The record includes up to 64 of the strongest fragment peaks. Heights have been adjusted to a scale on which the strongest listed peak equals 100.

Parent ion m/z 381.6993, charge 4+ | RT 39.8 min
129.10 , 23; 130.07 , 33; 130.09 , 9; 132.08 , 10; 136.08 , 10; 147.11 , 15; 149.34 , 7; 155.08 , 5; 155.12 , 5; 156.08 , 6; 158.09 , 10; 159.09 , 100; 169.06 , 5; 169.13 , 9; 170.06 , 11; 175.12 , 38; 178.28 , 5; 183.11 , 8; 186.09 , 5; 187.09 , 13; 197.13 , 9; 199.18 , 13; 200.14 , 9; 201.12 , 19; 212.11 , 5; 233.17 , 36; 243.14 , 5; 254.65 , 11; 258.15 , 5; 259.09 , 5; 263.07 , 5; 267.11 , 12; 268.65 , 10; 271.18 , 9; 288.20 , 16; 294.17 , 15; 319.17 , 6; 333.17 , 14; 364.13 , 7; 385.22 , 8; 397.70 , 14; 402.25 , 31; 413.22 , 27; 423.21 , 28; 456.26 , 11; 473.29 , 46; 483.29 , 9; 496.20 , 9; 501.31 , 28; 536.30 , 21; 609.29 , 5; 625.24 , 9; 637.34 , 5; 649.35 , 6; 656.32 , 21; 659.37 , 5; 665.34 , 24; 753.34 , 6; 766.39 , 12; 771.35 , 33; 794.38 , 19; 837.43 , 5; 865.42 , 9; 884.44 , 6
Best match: RHELEEAWANLR [very high, 99%]
Chemical formula: C66H102N22O20 | Calculated monoisotopic mass: 1522.7641 Da | Precursor mass error: +2.6 ppm | Bond coverage: 10 of 11 | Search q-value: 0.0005 | Observed mass: 1522.768 Da | Order taken from the database: R1-H2
Annotation:
  175.12 y1
  288.20 y2
  402.25 y3
  473.29 y4
  659.37 y5
  294.17 b2
  423.21 b3
  212.11 b3++
  536.30 b4
  268.65 b4++
  665.34 b5
  333.17 b5++
  794.38 b6
  397.70 b6++
  865.42 b7
  158.09 y1-NH3
  271.18 y2-NH3
  385.22 y3-NH3
  456.26 y4-NH3
  637.34 a5
  766.39 a6
  837.43 a7
  186.09 internal-AN
  243.14 internal-EL
  259.09 internal-EE
  267.11 internal-HE
  159.09 immonium W

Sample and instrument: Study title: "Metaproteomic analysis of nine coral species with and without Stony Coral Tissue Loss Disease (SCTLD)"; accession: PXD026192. The protease here was trypsin. Note that the instrument was Orbitrap Fusion Lumos.